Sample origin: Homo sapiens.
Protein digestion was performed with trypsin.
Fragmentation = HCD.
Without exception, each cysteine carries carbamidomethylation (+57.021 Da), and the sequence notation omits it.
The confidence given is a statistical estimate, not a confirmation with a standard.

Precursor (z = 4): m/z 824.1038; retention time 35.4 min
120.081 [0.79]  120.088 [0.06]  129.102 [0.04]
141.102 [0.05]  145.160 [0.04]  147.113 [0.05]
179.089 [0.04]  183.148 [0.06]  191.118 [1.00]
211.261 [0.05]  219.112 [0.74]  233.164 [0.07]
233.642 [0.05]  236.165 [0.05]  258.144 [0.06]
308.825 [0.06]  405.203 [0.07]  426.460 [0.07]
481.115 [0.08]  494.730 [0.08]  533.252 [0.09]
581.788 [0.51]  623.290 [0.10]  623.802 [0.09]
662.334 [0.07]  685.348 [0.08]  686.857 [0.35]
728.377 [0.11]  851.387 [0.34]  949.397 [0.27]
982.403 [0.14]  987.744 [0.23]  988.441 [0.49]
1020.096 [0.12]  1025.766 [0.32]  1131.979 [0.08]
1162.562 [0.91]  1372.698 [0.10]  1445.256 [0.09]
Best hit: AFLDGDADAHQN(deam)NSTSSNSDSGIGNFHQEEK
How sure: doubtful
Could also be: AFLDGDADAHQNN(deam)STSSNSDSGIGNFHQEEK [doubtful]; AFLDGDADAHQNNSTSSN(deam)SDSGIGNFHQEEK [doubtful]; AFLDGDADAHQNNSTSSNSDSGIGNFHQEEK picked at isotope +1 [doubtful]
Measured neutral mass: 3292.386 Da
Fragment annotation under the best match: immonium F = 120.081, y1-18 = 129.102, y1 = 147.113, a2 = 191.118, b2 = 219.112, y2-18 = 258.144, y3 = 405.203, y8^2 = 494.730, y4 = 533.252, y11^2 = 623.290, y8 = 988.441, y29^3 = 1025.766, y21-18^2 = 1131.979